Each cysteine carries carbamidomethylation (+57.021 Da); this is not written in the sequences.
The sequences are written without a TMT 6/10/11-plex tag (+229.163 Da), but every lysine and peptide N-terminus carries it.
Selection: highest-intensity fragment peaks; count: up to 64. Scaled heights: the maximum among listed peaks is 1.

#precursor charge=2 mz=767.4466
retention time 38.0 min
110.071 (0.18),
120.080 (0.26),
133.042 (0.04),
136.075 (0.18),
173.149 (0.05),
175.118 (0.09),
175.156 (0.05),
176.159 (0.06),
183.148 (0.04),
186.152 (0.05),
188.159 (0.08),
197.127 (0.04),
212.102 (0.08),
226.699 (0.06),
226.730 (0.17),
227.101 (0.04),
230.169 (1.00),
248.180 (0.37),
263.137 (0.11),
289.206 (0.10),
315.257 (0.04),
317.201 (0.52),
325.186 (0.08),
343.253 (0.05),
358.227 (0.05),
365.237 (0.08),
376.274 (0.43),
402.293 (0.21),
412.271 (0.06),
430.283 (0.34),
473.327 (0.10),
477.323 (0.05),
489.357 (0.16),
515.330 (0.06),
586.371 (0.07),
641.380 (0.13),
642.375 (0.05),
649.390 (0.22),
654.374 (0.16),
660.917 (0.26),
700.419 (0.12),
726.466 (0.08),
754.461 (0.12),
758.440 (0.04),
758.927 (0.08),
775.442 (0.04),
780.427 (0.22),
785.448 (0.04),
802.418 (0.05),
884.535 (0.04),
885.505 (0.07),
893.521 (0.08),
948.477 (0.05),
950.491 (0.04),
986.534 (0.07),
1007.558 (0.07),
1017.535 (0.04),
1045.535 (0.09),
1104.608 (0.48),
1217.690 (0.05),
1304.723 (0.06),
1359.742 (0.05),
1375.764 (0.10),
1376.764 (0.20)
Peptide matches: {"SLPNLMCLK": "firm, 99%"}
Modifications: only the fixed ones; Chemical formula: C62[13C]8H122N14[15N]2O17S2; Monoisotopic mass: 1532.8824 Da; Precursor neutral mass: 1532.879 Da
Annotated peaks: 230.169 intact tag, 317.201 b1, 1104.608 y7, 376.274 y1, 430.283 b2, 649.390 y3, 780.427 y4, 402.293 a2, 489.357 y2, 641.380 b4, 754.461 b5, 289.206 a1, 1045.535 b7, 893.521 y5, 726.466 a5, 212.102 int. PN, 758.927 p-NH3++, 325.186 int. LPN, 885.505 b6, 1007.558 y6, 412.271 b2-H2O, 642.375 b4 isotope, 1217.690 y8, 133.042 immonium C(cam), 758.440 p-H2O++, 1017.535 a7

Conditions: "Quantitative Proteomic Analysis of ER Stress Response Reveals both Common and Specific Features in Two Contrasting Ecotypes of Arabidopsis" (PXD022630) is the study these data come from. Derived from Arabidopsis thaliana. Sample details: material: whole seedlings. Protein cleavage by trypsin. Mass spectrometer: Q Exactive. Fragmentation method: HCD.